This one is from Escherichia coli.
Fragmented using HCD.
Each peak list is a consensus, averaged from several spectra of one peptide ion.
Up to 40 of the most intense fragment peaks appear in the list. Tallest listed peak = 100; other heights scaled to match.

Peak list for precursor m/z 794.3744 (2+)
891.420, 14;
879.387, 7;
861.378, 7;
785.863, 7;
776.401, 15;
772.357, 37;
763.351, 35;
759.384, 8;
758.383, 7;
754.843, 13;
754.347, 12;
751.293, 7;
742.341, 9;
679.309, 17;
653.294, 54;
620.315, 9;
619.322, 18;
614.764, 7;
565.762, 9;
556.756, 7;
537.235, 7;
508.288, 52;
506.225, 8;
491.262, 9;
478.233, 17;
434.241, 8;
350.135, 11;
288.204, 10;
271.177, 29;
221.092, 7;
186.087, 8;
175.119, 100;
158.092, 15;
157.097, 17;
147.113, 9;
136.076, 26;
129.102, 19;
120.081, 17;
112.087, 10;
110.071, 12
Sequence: GATVELADGVEGYLR and a potassium ion in place of a proton (+37.956 Da), position not fixed by the fragments (60%)
Peak identities: 112.087 = imm R-NH3 | 129.102 = GV-CO internal | 136.076 = imm Y | 157.097 = GV internal | 158.092 = y(1)-NH3+ | 175.119 = y(1)+ | 221.092 = GY internal | 271.177 = y(2)-NH3+ | 288.204 = y(2)+ | 350.135 = EGY internal | 434.241 = y(3)-NH3+ | 491.262 = y(4)-NH3+ | 508.288 = y(4)+ | 619.322 = y(5)-H2O+ | 620.315 = y(5)-NH3+ | 776.401 = y(7)-NH3+ | 785.863 = precursor-NH3++ | 891.420 = y(8)-NH3+